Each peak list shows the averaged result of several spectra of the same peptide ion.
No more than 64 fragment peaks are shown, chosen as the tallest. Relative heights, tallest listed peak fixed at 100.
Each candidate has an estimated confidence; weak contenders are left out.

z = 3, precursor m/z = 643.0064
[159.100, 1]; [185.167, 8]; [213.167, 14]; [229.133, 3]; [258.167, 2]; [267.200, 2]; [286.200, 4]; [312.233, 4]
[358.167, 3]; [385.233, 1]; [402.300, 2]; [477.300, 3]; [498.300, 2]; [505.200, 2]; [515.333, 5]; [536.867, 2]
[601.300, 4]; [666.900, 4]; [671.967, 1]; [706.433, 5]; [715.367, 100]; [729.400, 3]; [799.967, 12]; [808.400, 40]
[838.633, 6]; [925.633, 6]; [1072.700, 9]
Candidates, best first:
#1 VLVWPMEFSHWLNLR (prob. 90%)
Modified residues: none; Theoretical neutral mass: 1925.9974 Da; Bonds covered: 5 of 14; Residues the ladder does not order: V1-L2, P5-M6, E7-W11, L12-R15
Explained peaks:
  185.167 a2+
  213.167 b2+
  258.167 y4++
  312.233 b3+
  385.233 y3-NH3+
  498.300 b4+
  515.333 y4+
  601.300 y9++
  715.367 y11++
  808.400 y12++

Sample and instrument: Sample source (organism): Rattus norvegicus. Spectra were acquired by CID fragmentation.